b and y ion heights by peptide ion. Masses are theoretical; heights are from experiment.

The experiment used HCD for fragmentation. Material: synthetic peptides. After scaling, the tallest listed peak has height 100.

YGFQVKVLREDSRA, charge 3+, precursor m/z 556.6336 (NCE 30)
221.092: 23 = b2
333.188: 50 = y3
367.183: 4 = y6 2+
368.160: 8 = b3
423.725: 4 = y7 2+
473.259: 14 = y8 2+
496.219: 8 = b4
537.307: 53 = y9 2+
586.841: 83 = y10 2+
595.287: 4 = b5
650.870: 76 = y11 2+
668.356: 28 = b11 2+
724.404: 44 = y12 2+
752.915: 100 = y13 2+

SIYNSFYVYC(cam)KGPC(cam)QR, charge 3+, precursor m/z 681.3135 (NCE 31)
175.119: 20 = y1
201.123: 47 = b2
303.178: 5 = y2
364.187: 5 = b3
373.192: 6 = y6 2+
453.208: 11 = y7 2+
534.739: 33 = y8 2+
560.261: 30 = y4
565.262: 3 = b5
584.273: 26 = y9 2+
617.282: 100 = y5
665.805: 43 = y10 2+
739.339: 34 = y11 2+
745.377: 36 = y6
782.855: 54 = y12 2+
839.877: 52 = y13 2+
905.408: 55 = y7
921.409: 93 = y14 2+
1068.471: 92 = y8
1167.540: 50 = y9
1330.603: 32 = y10
1477.672: 7 = y11
1564.703: 8 = y12

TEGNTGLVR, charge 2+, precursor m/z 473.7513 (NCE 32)
175.119: 9 = y1
231.098: 33 = b2
274.187: 4 = y2
288.119: 5 = b3
387.271: 2 = y3
402.162: 1 = b4
444.293: 16 = y4
545.341: 12 = y5
659.383: 10 = y6
716.405: 100 = y7
845.448: 8 = y8

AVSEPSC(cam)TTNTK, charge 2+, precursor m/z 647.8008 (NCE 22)
147.113: 1 = y1
171.113: 23 = b2
248.160: 2 = y2
258.145: 9 = b3
362.203: 2 = y3
387.187: 27 = b4
454.711: 42 = y8 2+
463.251: 3 = y4
484.240: 1 = b5
519.232: 7 = y9 2+
562.748: 40 = y10 2+
564.299: 2 = y5
571.272: 1 = b6
612.282: 3 = y11 2+
724.329: 2 = y6
731.303: 1 = b7
811.361: 3 = y7
832.351: 1 = b8
908.414: 100 = y8
933.398: 1 = b9
1037.457: 7 = y9
1047.441: 1 = b10
1124.489: 34 = y10
1148.489: 1 = b11

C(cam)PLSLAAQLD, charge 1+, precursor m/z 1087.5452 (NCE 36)
134.045: 4 = y1
258.091: 21 = b2
371.175: 100 = b3
458.207: 37 = b4
571.291: 13 = b5
642.328: 11 = b6
713.365: 5 = b7

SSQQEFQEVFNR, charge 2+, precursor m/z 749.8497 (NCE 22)
175.071: 5 = b2
175.119: 14 = y1
289.162: 38 = y2
303.130: 11 = b3
431.188: 28 = b4
436.230: 100 = y3
534.759: 1 = y8 2+
535.299: 40 = y4
560.231: 41 = b5
598.788: 11 = y9 2+
662.818: 46 = y10 2+
664.341: 49 = y5
706.334: 8 = y11 2+
707.299: 19 = b6
792.400: 53 = y6
835.358: 14 = b7
939.468: 73 = y7
964.401: 15 = b8
1063.469: 26 = b9
1068.511: 50 = y8
1196.569: 42 = y9
1210.537: 9 = b10
1324.580: 5 = b11
1324.628: 5 = y10

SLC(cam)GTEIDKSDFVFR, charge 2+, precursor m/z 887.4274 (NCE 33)
175.119: 27 = y1
201.123: 19 = b2
322.187: 13 = y2
361.154: 16 = b3
418.175: 4 = b4
421.256: 10 = y3
449.743: 2 = y7 2+
507.256: 3 = y8 2+
519.223: 3 = b5
563.798: 6 = y9 2+
568.324: 54 = y4
628.320: 8 = y10 2+
648.266: 8 = b6
678.843: 10 = y11 2+
683.351: 12 = y5
707.354: 27 = y12 2+
761.350: 2 = b7
770.383: 39 = y6
787.369: 100 = y13 2+
843.911: 13 = y14 2+
898.478: 55 = y7
1013.505: 80 = y8
1091.504: 2 = b10
1126.589: 50 = y9
1206.531: 8 = b11
1255.632: 35 = y10
1353.599: 3 = b12
1356.679: 14 = y11
1413.701: 44 = y12
1573.732: 20 = y13